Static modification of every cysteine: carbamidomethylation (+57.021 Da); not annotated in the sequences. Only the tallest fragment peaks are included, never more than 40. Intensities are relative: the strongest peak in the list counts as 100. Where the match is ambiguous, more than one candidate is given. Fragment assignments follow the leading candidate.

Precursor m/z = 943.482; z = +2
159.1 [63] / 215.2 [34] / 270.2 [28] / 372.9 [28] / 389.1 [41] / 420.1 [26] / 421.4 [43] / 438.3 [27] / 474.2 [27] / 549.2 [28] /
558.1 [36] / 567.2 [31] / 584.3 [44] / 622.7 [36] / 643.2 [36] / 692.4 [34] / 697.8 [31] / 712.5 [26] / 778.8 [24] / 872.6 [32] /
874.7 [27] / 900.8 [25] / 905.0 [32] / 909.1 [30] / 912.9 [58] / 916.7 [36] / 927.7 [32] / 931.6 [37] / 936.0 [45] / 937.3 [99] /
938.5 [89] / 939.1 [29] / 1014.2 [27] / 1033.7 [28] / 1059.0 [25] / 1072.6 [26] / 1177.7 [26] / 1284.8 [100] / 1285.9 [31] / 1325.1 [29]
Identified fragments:
* 389.1 = y3
* 474.2 = b5
* 584.3 = b6-H2O
* 643.2 = y10^2+
* 872.6 = y7
* 1284.8 = y10
* 1285.9 = y10 isotope
Shortlist:
- SVGETQPEWIEQLLEK - 90%
Matched intensity: 21%; Observed mass: 1884.949 Da

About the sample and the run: The sample is from Methylorubrum extorquens PA1. Sample conditions: strain: PA1; material: bacterial cells; setting: in planta (Arabidopsis thaliana phyllosphere). The digestion used trypsin. Recorded with HCD fragmentation (instrument: Orbitrap Fusion). Fragment tolerance: 0.5 m/z.